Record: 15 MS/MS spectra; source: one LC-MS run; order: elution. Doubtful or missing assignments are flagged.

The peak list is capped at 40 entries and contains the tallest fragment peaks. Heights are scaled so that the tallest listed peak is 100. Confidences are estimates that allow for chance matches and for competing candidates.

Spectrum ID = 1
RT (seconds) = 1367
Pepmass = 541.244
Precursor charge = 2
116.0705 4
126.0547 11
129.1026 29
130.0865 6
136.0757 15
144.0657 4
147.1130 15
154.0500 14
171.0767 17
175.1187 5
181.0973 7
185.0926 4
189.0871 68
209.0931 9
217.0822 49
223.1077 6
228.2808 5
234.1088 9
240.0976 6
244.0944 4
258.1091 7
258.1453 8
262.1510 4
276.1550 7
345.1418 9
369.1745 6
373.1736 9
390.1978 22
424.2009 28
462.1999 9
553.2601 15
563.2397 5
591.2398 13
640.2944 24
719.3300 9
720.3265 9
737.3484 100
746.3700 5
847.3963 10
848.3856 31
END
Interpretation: SEQPSYNEK
Assignment confidence: confident, 99%
Close rivals: none close
Theoretical neutral mass: 1080.4724 Da
Explained intensity: 83%
Protein's organism: Bombyx mori
Specificity: one end was not made by the enzyme
Order not fixed by the main ion series: S1-E2
Assigned peaks: y1-H2O+ at 129.10; y1-NH3+ at 130.09; imm. Y at 136.08; y1+ at 147.11; internal-PS at 185.09; a2+ at 189.09; b2+ at 217.08; internal-EQ-H2O at 240.10; internal-NE at 244.09; internal-EQ at 258.11; y2-H2O+ at 258.15; y2+ at 276.16; b3+ at 345.14; y6++ at 369.17; y3-NH3+ at 373.17; y3+ at 390.20; y7-H2O++ at 424.20; internal-PSYN at 462.20; y4+ at 553.26; internal-PSYNE at 591.24; y5+ at 640.29; y6-H2O+ at 719.33; y6-NH3+ at 720.33; y6+ at 737.35; y7-H2O+ at 847.40; y7-NH3+ at 848.39

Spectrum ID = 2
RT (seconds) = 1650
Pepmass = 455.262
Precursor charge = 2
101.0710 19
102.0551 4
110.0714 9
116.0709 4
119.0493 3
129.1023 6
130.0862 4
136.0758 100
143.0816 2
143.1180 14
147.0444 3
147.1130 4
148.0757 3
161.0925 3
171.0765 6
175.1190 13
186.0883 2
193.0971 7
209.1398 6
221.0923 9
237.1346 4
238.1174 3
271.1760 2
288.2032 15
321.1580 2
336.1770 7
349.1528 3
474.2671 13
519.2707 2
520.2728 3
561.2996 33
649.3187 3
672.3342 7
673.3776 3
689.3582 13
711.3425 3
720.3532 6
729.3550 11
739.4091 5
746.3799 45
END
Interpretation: none found

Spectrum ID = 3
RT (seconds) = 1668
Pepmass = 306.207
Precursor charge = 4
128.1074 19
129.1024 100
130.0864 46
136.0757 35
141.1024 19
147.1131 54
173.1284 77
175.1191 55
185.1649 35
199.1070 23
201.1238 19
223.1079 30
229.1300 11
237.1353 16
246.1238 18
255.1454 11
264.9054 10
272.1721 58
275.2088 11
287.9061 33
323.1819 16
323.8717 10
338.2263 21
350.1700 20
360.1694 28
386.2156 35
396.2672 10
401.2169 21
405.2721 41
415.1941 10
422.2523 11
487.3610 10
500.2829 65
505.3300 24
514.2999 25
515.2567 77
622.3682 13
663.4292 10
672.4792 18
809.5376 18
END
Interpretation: LVTVHK(cam)VLKK
Assignment confidence: likely, 70%
Close rivals: none close
Assigned peaks: y1-H2O+ at 129.10; y1-NH3+ at 130.09; y1+ at 147.11; a2+ at 185.16; y2+ at 275.21; y6++ at 405.27; internal-VHK(cam) at 422.25; y4+ at 487.36; y8++ at 505.33; y5+ at 672.48; y6+ at 809.54

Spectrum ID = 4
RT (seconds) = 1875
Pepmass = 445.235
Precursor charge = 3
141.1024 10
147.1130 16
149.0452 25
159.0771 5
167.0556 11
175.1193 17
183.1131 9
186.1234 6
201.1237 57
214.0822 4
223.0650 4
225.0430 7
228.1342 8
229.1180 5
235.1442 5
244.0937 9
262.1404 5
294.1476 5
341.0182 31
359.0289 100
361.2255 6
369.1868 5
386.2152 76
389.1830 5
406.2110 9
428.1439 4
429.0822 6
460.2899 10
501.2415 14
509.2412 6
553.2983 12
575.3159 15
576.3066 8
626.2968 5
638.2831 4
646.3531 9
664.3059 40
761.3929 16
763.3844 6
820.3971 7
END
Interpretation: DLGSSIK(cam)ADKDK
Assignment confidence: unlikely, 35%
Close rivals: none close
Assigned peaks: y1+ at 147.11; a2+ at 201.12; b2+ at 229.12; y2+ at 262.14; y10++ at 553.30; y5+ at 576.31

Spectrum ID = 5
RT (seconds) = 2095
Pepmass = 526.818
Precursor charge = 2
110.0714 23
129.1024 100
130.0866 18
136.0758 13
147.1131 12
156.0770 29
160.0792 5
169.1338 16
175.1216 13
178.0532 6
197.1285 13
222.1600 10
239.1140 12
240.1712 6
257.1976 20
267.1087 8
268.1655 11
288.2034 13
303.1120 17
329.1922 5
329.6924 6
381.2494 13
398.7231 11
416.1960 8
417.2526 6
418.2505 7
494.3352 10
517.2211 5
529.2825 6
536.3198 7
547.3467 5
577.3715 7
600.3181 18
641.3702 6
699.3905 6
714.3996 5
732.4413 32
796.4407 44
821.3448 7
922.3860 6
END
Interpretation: KKPVALLM(ox)H
Assignment confidence: confident, 99%
Close rivals: none close
Theoretical neutral mass: 1051.6212 Da
Explained intensity: 50%
Protein's organism: Bombyx mori
Specificity: one end was not made by the enzyme
Order not fixed by the main ion series: none
Assigned peaks: imm. H at 110.07; y1+ at 156.08; y2-CH4SO+ at 239.11; b2-NH3+ at 240.17; b2+ at 257.20; internal-PVA at 268.17; y2+ at 303.11; internal-PVAL at 381.25; y7++ at 398.72; y3+ at 416.20; internal-PVALL at 494.34; y4+ at 529.28; y5-CH4SO+ at 536.32; y5+ at 600.32; internal-PVALLM(ox) at 641.37; y6+ at 699.39; y7-CH4SO+ at 732.44; y7+ at 796.44

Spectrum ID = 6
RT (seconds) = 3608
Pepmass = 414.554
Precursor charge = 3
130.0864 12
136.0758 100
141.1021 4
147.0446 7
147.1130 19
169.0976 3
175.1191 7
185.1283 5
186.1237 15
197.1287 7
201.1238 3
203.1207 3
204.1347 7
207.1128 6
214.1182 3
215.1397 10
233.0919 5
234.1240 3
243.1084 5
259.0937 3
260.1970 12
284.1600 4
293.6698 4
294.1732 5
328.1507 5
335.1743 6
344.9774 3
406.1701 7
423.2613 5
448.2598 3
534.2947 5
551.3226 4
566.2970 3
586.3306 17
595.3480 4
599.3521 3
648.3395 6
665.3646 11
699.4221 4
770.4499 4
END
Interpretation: NVEEAIAT(-h2o)GTVR
Assignment confidence: unlikely, 20%
Close rivals: NVEEAIATGT(-h2o)VR (unlikely, 20%); YNQIRC(cam)FIK (unlikely, 5%)
Assigned peaks (first sequence): y1+ at 175.12; a2+ at 186.12; b2+ at 214.12; y6++ at 293.67; y6+ at 586.33; y7+ at 699.42; y8+ at 770.45

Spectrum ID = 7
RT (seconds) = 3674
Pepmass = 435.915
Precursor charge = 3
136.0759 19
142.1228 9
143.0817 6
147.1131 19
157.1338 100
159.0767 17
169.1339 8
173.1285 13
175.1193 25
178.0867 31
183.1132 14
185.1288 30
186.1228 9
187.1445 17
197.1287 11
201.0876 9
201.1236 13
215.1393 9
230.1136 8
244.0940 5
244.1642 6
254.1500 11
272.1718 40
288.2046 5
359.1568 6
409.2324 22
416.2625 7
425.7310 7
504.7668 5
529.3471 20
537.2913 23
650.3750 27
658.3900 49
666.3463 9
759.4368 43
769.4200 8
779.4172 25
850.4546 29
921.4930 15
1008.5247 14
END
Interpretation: AILSAAELQHPR
Assignment confidence: confident, 99%
Close rivals: none close
Theoretical neutral mass: 1304.7201 Da
Explained intensity: 60%
Specificity: one end was not made by the enzyme
Order not fixed by the main ion series: A1-I2
Assigned peaks: internal-AA at 143.08; a2+ at 157.13; internal-SA at 159.08; internal-LS-CO at 173.13; y1+ at 175.12; internal-LS-H2O at 183.11; b2+ at 185.13; internal-AE at 201.09; internal-LS at 201.12; internal-SAA at 230.11; y2+ at 272.17; internal-SAAE at 359.16; y3+ at 409.23; y7++ at 425.73; y9++ at 504.77; y4+ at 537.29; y5+ at 650.38; y6+ at 779.42; y7+ at 850.45; y8+ at 921.49; y9+ at 1008.52

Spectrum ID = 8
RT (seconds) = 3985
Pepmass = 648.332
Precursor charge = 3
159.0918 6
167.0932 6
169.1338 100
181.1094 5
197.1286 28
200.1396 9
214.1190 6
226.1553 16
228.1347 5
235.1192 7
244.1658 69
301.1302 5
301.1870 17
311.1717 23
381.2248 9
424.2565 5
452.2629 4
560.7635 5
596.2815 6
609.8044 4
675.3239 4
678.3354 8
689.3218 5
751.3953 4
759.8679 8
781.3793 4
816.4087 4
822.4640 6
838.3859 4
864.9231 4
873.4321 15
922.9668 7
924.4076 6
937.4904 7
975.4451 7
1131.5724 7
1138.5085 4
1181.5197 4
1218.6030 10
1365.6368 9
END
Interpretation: NVPLLGDENSSREQVER selected as M+1
Assignment confidence: possible, 50%
Close rivals: none close
Assigned peaks: b2+ at 214.12; b3+ at 311.17; b4+ at 424.26; y13++ at 759.87; y14++ at 816.41; y15++ at 864.92

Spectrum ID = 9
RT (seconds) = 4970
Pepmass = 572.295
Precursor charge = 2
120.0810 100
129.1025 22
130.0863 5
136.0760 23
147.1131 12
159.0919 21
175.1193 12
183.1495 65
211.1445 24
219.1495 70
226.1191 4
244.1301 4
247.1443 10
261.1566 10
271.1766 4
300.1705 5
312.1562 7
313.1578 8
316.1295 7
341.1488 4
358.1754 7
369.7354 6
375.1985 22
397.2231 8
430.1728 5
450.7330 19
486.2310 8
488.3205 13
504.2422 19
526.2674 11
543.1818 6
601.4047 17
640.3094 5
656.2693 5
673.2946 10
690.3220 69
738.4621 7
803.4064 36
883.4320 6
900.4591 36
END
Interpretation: not identified

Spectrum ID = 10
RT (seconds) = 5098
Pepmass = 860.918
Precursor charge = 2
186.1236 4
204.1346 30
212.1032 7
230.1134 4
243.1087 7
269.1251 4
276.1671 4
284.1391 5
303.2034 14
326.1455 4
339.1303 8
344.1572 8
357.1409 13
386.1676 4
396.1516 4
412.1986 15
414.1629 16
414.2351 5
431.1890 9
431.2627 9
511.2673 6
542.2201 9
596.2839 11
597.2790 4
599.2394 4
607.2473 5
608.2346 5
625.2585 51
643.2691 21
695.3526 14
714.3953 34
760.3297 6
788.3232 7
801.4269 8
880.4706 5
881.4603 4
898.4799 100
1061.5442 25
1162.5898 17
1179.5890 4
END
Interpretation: QSTGGQTYPSPWQVGK
Assignment confidence: probable, 95%
Close rivals: none close
Theoretical neutral mass: 1719.8216 Da
Explained intensity: 78%
Specificity: one end was not made by the enzyme
Order not fixed by the main ion series: Q1-G5, P11-W12, G15-K16
Assigned peaks: y2-H2O+ at 186.12; y2+ at 204.13; internal-QT-H2O at 212.10; internal-QT at 230.11; internal-GGQ at 243.11; internal-PW at 284.14; y3+ at 303.20; internal-TGGQ at 344.16; b4-NH3+ at 357.14; internal-PWQ at 412.20; b5-NH3+ at 414.16; y4-NH3+ at 414.24; b5+ at 431.19; y4+ at 431.26; internal-PWQV at 511.27; b6-NH3+ at 542.22; internal-PSPWQ at 596.28; b7-NH3+ at 643.27; internal-PSPWQV at 695.35; y6+ at 714.40; y7+ at 801.43; y8-H2O+ at 880.47; y8-NH3+ at 881.46; y8+ at 898.48; y9+ at 1061.54; y10+ at 1162.59

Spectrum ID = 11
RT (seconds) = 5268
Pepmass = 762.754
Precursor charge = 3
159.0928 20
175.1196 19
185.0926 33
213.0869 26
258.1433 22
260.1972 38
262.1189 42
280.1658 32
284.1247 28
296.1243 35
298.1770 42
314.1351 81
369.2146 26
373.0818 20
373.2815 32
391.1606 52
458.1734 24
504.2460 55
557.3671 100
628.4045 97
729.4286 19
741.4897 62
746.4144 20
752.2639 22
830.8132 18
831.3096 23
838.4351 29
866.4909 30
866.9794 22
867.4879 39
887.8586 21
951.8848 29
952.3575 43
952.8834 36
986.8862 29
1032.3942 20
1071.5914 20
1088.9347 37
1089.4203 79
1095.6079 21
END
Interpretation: (+26)-EGTIKPDAIQIEVHLQNVQK
Assignment confidence: possible, 40%
Close rivals: none close
Assigned peaks: a2+ at 185.09; b2+ at 213.09; y2-NH3+ at 258.14; b3-H2O+ at 296.12; b3+ at 314.14; y6+ at 729.43; b8+ at 838.44; y7+ at 866.49

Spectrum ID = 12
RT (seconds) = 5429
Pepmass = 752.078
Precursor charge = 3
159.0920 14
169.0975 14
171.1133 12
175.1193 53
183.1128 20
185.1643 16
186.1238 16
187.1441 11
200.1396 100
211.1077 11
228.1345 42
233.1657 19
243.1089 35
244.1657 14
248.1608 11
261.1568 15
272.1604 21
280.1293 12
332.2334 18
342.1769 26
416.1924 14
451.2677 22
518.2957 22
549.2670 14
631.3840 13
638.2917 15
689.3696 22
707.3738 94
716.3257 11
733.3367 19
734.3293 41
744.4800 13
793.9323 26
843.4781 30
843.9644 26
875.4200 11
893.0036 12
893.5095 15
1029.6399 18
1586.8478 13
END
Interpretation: NLNQVVGFSEHSVVLLGEK(cam)K
Assignment confidence: unlikely, 30%
Close rivals: NLNQVVGFSEHSVVLLGEKK(cam) (unlikely, 5%)
Positional isomers that this scan does not fully resolve.
Assigned peaks (first sequence): internal-LG at 171.11; a2+ at 200.14; b2-NH3+ at 211.11; b2+ at 228.13; internal-NQ at 243.11; y2+ at 332.23; b3+ at 342.18; y4+ at 518.30; y5+ at 631.38; b7-H2O+ at 707.37; y14++ at 793.93; y15++ at 843.48; y16++ at 893.00; y16++ M+1 at 893.51; y9+ at 1029.64; y14+ at 1586.85

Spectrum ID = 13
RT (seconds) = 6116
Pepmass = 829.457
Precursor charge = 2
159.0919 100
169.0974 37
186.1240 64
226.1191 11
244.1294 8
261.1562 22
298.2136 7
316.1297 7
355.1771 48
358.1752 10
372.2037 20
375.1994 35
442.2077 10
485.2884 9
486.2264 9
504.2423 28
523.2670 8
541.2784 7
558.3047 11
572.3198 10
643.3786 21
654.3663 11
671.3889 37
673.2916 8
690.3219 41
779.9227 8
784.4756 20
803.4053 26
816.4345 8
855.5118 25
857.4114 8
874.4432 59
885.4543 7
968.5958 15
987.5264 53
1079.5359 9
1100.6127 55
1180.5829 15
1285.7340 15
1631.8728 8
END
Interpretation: VSWK(cam)LIALWENNK
Assignment confidence: probable, 90%
Close rivals: none close
Theoretical neutral mass: 1656.8988 Da
Explained intensity: 82%
Order not fixed by the main ion series: S2-W3, N12-K13
Assigned peaks: imm. W at 159.09; b2-H2O+ at 169.10; y2-NH3+ at 244.13; y2+ at 261.16; internal-LIA at 298.21; internal-WE at 316.13; b3-H2O+ at 355.18; y3-NH3+ at 358.18; internal-WK(cam) at 372.20; y3+ at 375.20; internal-WK(cam)L at 485.29; y4-H2O+ at 486.23; y4+ at 504.24; b4-NH3+ at 541.28; b4+ at 558.30; internal-SWK(cam)L at 572.32; b5-NH3+ at 654.37; b5+ at 671.39; y5-NH3+ at 673.29; y5+ at 690.32; y12++ at 779.92; b6+ at 784.48; y6+ at 803.41; b7+ at 855.51; y7-NH3+ at 857.41; y7+ at 874.44; b8+ at 968.60; y8+ at 987.53; y9+ at 1100.61; y10+ at 1285.73

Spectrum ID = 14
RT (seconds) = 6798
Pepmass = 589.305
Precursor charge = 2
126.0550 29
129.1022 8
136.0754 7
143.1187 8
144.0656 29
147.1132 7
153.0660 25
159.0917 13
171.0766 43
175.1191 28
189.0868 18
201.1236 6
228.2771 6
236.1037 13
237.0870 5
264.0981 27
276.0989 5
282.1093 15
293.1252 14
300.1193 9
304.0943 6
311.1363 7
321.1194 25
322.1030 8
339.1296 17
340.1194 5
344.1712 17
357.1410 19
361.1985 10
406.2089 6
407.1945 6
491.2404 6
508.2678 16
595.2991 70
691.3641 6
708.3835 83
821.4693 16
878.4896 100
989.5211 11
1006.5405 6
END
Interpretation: (ac)-EQGLLSFWR
Assignment confidence: probable, 85%
Close rivals: none close
Theoretical neutral mass: 1176.5928 Da
Explained intensity: 62%
Protein's organism: Bombyx mori
Order not fixed by the main ion series: none
Assigned peaks: a1+ at 144.07; imm. W at 159.09; y1+ at 175.12; internal-LS at 201.12; b2-H2O+ at 282.11; b2+ at 300.12; b3-H2O+ at 339.13; y2-NH3+ at 344.17; b3+ at 357.14; y2+ at 361.20; y3-NH3+ at 491.24; y3+ at 508.27; y4+ at 595.30; y5+ at 708.38; y6+ at 821.47; y7+ at 878.49; y8-NH3+ at 989.52; y8+ at 1006.54

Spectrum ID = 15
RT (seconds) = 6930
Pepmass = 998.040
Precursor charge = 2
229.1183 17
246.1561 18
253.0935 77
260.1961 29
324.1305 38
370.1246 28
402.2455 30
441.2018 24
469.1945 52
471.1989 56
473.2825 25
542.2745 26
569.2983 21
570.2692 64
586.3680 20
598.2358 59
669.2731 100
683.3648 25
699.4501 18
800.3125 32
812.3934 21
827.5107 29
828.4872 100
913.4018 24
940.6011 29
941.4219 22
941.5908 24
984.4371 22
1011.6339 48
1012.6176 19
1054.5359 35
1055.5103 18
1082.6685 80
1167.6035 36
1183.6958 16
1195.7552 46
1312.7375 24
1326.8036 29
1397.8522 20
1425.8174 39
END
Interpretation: Q(-nh3)EEVEAMIAALQLLAGVAR
Assignment confidence: unlikely, 35%
Close rivals: none close
Assigned peaks: internal-EV at 229.12; y2+ at 246.16; b3+ at 370.12; y4+ at 402.25; a4+ at 441.20; b4+ at 469.19; y5+ at 473.28; y6+ at 586.37; b5+ at 598.24; b6+ at 669.27; y7+ at 699.45; b7+ at 800.31; y8+ at 827.51; b8+ at 913.40; y9+ at 940.60; b9+ at 984.44; y10+ at 1011.63; y11+ at 1082.67; y12+ at 1195.76; y13+ at 1326.80

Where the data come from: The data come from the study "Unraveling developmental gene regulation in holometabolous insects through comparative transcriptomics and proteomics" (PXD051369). Species of origin: Bombyx mori. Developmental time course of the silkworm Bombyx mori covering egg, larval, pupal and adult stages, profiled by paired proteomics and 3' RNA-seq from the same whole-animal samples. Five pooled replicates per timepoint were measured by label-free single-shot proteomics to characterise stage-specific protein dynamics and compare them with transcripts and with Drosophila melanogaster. Recorded for this sample: material: whole animal; time: egg, freshly laid (white); stage: egg. Protease used: trypsin. The measurements used Orbitrap Exploris 480 as the mass spectrometer and HCD for fragmentation.